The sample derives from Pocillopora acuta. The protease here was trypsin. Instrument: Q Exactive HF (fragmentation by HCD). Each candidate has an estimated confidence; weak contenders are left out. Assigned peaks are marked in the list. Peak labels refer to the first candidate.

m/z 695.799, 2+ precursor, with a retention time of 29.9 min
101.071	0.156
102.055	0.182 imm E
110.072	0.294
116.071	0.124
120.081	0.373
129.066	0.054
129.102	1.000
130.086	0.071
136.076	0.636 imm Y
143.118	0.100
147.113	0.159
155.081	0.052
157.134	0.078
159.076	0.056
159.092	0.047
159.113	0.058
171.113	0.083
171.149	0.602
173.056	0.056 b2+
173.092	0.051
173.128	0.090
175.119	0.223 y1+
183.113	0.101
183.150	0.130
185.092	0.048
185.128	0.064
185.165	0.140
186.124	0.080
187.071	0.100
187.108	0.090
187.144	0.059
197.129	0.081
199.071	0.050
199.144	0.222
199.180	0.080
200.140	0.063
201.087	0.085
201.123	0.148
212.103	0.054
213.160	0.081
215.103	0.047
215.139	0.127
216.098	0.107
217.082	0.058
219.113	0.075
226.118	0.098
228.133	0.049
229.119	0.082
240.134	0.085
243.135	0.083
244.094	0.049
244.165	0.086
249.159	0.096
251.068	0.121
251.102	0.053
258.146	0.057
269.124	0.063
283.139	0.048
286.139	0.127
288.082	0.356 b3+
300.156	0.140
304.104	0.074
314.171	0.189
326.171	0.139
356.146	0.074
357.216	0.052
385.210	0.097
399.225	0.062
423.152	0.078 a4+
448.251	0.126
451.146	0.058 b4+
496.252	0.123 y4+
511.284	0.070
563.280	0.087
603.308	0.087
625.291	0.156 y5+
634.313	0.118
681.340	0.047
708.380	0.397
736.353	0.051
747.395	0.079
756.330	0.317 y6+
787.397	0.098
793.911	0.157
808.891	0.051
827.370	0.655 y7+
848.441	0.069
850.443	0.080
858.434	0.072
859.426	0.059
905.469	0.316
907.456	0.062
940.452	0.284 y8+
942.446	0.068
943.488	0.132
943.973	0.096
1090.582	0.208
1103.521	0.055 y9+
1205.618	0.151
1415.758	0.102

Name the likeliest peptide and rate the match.
- DGDYLAMEYTGR (99%)